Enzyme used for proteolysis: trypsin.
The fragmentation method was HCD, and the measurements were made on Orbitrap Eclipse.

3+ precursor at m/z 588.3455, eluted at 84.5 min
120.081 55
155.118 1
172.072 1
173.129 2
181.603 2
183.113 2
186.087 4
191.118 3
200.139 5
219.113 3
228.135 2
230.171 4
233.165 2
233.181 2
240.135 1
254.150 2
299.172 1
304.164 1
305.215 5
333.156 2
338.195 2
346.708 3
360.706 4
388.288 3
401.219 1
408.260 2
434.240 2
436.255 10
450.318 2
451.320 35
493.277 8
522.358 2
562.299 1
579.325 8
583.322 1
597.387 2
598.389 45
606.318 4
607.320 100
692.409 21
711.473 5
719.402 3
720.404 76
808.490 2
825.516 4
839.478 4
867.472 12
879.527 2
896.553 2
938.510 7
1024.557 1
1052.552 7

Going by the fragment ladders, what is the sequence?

Neutral mass 1762.015 Da (precursor m/z 588.3455, 3+).

Start at 19.018 (water plus a proton) and follow the y series from the C-terminus:
y1 451.320: +432.302 = K(+304.21)
y2 598.389: +147.069 = F
y3 711.473: +113.084 = L/I
y4 825.516: +114.043 = N
y5 896.553: +71.037 = A
MH+ minus the last y ion: 866.47 = a gap (residues unknown)

Starting from a proton (1.007), the b series reads from the N-terminus:
b1 436.255: +435.248 = M with the terminal +304.21
b2 493.277: +57.022 = G
b3 607.320: +114.043 = N
b4 720.404: +113.084 = L/I
b5 867.472: +147.068 = F
b6 938.510: +71.038 = A
b7 1052.552: +114.042 = N
Final b -> MH+ less water: 692.46 = a gap (residues unknown)

The matching peptide is (tmtpro)-MGNIFANLFK(tmtpro); 1762.010 Da is its calculated mass. Caveat: nothing in these steps tells L from I.

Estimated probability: 99%
Peak assignments: 120.081 immonium F, 172.072 internal-GN, 186.087 internal-AN, 191.118 internal-FA-CO, 200.139 internal-NI-CO, 219.113 internal-FA, 228.135 internal-NI, 299.172 internal-ANL, 305.215 intact tag, 333.156 internal-FAN, 408.260 a1, 436.255 b1, 451.320 y1, 493.277 b2, 579.325 a3, 598.389 y2, 607.320 b3, 692.409 a4, 711.473 y3, 720.404 b4, 808.490 y4-NH3, 825.516 y4, 839.478 a5, 867.472 b5, 879.527 y5-NH3, 896.553 y5, 938.510 b6, 1024.557 a7, 1052.552 b7